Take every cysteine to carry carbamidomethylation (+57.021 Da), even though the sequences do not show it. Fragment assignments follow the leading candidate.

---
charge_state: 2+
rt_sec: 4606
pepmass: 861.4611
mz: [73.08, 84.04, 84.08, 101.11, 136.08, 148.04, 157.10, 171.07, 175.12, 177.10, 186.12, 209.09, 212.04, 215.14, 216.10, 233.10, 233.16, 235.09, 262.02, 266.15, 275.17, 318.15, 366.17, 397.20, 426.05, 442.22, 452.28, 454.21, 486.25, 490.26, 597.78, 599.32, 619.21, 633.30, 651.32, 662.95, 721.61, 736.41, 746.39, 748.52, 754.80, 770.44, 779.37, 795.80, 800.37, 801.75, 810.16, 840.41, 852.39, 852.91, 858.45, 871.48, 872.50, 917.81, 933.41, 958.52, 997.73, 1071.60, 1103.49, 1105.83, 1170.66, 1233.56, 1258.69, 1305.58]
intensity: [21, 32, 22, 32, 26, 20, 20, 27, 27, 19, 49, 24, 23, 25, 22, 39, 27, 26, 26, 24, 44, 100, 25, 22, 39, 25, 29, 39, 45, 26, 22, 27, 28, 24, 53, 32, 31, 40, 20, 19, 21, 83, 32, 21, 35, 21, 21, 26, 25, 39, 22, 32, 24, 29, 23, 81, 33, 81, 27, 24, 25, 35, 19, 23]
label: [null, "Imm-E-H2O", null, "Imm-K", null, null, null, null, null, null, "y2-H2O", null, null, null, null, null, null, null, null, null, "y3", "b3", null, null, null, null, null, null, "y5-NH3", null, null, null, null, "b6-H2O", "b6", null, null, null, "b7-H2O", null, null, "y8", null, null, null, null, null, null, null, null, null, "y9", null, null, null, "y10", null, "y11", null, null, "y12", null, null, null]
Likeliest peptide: LGM(+15.99)FSVISTPAVEVAGK
Assignment confidence: strong
Backbone bonds with an ion: 7 of 16
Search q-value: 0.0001
Source protein: Lipoprotein (HFX_1766, I3R5G1)
Protein positions: 96-112
Organism: Haloferax mediterranei
Observed mass: 1720.908 Da

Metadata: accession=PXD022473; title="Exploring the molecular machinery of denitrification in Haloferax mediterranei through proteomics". Biological source: Haloferax mediterranei ATCC 33500. Experimental condition: strain: R-4 (ATCC 33500); material: membrane fraction (detergent micelles); genotype: wild type; treatment: anaerobic with 50 mM nitrate (denitrifying); time: 6 days anaerobic incubation; medium: 20% salt water with 0.5% yeast extract; extract: Triton X-100 solubilised membrane proteins; method: reversed-phase peptide LC, positive ESI QTOF, Auto MS/MS. Enzymatic digestion was performed using trypsin. The method of fragmentation was CID.